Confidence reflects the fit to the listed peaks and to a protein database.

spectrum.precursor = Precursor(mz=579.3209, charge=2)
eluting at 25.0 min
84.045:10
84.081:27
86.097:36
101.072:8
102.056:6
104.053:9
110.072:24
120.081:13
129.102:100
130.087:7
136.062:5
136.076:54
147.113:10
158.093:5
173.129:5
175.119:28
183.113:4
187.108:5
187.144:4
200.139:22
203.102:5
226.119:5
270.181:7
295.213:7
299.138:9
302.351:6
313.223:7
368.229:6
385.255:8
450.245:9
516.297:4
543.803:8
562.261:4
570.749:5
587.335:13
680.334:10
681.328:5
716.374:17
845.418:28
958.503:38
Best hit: AKLEEAMPIR, 99%
PTMs: none
Chemical formula: C50H88N14O15S
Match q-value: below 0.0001
Order not shown by the fragments: P8-I9
Peak assignments: 175.12 = y1+; 385.26 = y3+; 516.30 = y4+; 587.34 = y5+; 716.37 = y6+; 845.42 = y7+; 958.50 = y8+; 543.80 = y9++; 200.14 = b2+; 313.22 = b3+; 158.09 = y1-NH3+; 368.23 = y3-NH3+; 183.11 = b2-NH3+; 295.21 = b3-H2O+; 84.05 = imm E-H2O; 84.08 = imm K-NH3; 86.10 = imm L/I; 102.06 = imm E; 104.05 = imm M

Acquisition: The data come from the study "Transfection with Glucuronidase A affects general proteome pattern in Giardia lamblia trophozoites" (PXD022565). The biological source of the sample is Giardia duodenalis assemblage B. Proteolysis: trypsin. Spectra from Q Exactive HF, fragmentation method HCD.